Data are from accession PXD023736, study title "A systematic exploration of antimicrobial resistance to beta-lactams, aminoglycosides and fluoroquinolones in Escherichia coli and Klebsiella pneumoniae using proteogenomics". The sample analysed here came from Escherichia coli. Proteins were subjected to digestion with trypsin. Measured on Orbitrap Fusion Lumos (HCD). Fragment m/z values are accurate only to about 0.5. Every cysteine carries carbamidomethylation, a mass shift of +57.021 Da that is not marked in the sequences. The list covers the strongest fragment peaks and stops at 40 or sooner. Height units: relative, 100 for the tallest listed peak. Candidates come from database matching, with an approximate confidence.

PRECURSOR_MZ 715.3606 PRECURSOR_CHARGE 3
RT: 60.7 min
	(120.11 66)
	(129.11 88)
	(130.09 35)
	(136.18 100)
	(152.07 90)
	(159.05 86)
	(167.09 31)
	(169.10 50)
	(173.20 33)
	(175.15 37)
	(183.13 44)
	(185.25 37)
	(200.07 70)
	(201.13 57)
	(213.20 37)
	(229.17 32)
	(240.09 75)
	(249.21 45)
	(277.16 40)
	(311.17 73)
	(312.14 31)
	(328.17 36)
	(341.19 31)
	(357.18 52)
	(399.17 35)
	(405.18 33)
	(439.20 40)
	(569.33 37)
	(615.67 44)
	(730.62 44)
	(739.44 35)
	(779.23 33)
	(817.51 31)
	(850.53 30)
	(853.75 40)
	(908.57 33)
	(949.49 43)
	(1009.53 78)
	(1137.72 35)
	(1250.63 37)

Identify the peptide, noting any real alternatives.
- [Gln->pyro-Glu]-QQAQVEQVLKTEEEQFAR	confident, 99%

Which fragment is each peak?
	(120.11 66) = imm(F)
	(129.11 88) = none
	(130.09 35) = none
	(136.18 100) = none
	(152.07 90) = none
	(159.05 86) = none
	(167.09 31) = none
	(169.10 50) = none
	(173.20 33) = none
	(175.15 37) = y1
	(183.13 44) = none
	(185.25 37) = none
	(200.07 70) = none
	(201.13 57) = none
	(213.20 37) = none
	(229.17 32) = none
	(240.09 75) = b2
	(249.21 45) = none
	(277.16 40) = none
	(311.17 73) = b3
	(312.14 31) = none
	(328.17 36) = none
	(341.19 31) = none
	(357.18 52) = none
	(399.17 35) = none
	(405.18 33) = none
	(439.20 40) = b4
	(569.33 37) = y9^2
	(615.67 44) = none
	(730.62 44) = none
	(739.44 35) = y12^2
	(779.23 33) = none
	(817.51 31) = none
	(850.53 30) = none
	(853.75 40) = y14^2
	(908.57 33) = y7
	(949.49 43) = none
	(1009.53 78) = y8
	(1137.72 35) = none
	(1250.63 37) = y10

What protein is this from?
Alanine--tRNA ligase (alaS, Q8X3W8), residues 352 to 369.

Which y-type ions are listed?
y1, y7, y8, y9, y10, y12 and y14.

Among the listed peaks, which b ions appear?
b2, b3 and b4.

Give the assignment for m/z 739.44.
The ion y12^2 gives the peak at m/z 739.44; it corresponds to the last 12 residues (QVLKTEEEQFAR), charge 2+.